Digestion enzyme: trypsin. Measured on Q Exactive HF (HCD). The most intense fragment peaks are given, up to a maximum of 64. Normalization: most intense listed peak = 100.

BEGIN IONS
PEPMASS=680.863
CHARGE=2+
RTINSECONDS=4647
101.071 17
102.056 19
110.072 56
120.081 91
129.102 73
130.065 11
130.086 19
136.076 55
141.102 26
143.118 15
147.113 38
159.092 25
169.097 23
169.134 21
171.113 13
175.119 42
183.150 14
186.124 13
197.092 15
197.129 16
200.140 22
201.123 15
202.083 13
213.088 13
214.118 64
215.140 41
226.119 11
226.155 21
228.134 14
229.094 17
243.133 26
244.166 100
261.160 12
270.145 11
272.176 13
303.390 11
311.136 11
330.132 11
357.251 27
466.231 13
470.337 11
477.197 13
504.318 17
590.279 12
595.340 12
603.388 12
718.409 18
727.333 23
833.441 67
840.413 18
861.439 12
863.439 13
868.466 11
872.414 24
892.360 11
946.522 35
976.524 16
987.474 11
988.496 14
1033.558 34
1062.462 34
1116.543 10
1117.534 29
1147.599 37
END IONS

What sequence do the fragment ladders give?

Converting the precursor at m/z 680.863 (2+) to neutral mass gives 1359.711 Da.

y ladder from the C-terminus, baseline water + proton = 19.018:
y1 147.113: +128.095 = K
y2 244.166: +97.053 = P
y3 357.251: +113.085 = L/I
y4 504.318: +147.067 = F
y5 603.388: +99.070 = V
y6 718.409: +115.021 = D
y7 833.441: +115.032 = D
y8 946.522: +113.081 = L/I
y9 1033.558: +87.036 = S
y10 1147.599: +114.041 = N
Last y -> MH+ (whole peptide): 213.12 = possibly G + R, or N + V

Result: [213.12]NSLDDVFLPK, incomplete where a mass is shown. L = Leu or Ile.

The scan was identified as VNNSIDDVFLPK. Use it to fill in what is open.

213.12: VN, 213.111 by calculation
Total: 1359.703 Da calculated, 1359.711 Da from the precursor.

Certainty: high
Marked peaks: y1 +K (147.113) | y2 +P (244.166) | y3 +L (357.251) | y4 +F (504.318) | y5 +V (603.388) | y6 +D (718.409) | y7 +D (833.441) | y8 +I (946.522) | y9 +S (1033.558) | y10 +N (1147.599) | b2 +VN (214.118) | y1-H2O (129.102) | y1-NH3 (130.086) | y2-H2O (226.155) | b2-NH3 (197.092) | b3-NH3 (311.136) | a2 (186.124) | int. SI (201.123) | int. NS (202.083) | int. NN (229.094) | int. FL (261.160) | int. DDV (330.132) | int. DDVF (477.197) | F immonium (120.081)